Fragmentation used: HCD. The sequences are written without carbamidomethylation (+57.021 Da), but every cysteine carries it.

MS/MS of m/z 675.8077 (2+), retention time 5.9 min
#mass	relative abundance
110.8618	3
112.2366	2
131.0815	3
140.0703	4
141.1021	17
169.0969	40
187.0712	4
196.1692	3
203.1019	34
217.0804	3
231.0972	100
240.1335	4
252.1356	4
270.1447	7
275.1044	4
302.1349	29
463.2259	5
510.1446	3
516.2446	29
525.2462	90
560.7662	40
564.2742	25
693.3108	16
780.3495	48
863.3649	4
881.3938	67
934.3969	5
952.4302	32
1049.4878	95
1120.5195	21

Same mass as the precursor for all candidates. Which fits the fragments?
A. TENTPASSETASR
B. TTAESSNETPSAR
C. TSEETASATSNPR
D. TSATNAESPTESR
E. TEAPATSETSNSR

Select E (TEAPATSETSNSR). Matched b and y ion counts: 3 for A, 1 for B, 0 for C, 0 for D and 12 for E.

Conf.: 99%
Labelled peaks: 141.10 [int. AP-CO] | 169.10 [int. AP] | 203.10 [a2] | 217.08 [int. SE] | 231.10 [b2] | 240.13 [int. APA] | 252.14 [int. PAT-H2O] | 270.14 [int. PAT] | 302.13 [b3] | 463.23 [y4] | 516.24 [y10-H2O++] | 525.25 [y10++] | 560.77 [y11++] | 564.27 [y5] | 693.31 [y6] | 780.35 [y7] | 881.39 [y8] | 952.43 [y9] | 1049.49 [y10] | 1120.52 [y11]